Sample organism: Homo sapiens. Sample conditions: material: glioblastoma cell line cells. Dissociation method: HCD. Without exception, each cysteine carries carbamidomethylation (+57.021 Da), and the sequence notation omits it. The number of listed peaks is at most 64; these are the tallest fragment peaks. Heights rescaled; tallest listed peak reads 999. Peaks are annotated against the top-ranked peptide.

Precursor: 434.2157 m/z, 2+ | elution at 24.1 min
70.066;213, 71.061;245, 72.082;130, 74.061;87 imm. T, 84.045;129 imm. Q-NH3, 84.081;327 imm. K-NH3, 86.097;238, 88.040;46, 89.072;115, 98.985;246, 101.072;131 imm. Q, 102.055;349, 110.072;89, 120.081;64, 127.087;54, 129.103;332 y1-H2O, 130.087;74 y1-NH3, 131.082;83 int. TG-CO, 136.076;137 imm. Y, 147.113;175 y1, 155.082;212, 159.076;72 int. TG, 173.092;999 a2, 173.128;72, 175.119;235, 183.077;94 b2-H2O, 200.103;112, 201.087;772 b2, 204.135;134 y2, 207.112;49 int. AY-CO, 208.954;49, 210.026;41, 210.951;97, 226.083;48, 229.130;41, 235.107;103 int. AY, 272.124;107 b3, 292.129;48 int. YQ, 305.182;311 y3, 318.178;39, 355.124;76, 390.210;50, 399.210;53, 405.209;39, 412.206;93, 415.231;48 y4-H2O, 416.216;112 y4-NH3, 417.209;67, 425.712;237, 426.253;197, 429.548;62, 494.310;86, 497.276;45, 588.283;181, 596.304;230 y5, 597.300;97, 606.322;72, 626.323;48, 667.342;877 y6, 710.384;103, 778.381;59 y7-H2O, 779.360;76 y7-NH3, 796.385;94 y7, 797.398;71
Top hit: AQ[Deamidated]AYQTGK
Match probability: 99%
Formula: C37H58N10O14; Monoisotopic mass: 866.4134 Da; Explained intensity: 57%; Observed mass: 866.417 Da; Order not shown by the fragments: Y4-Q5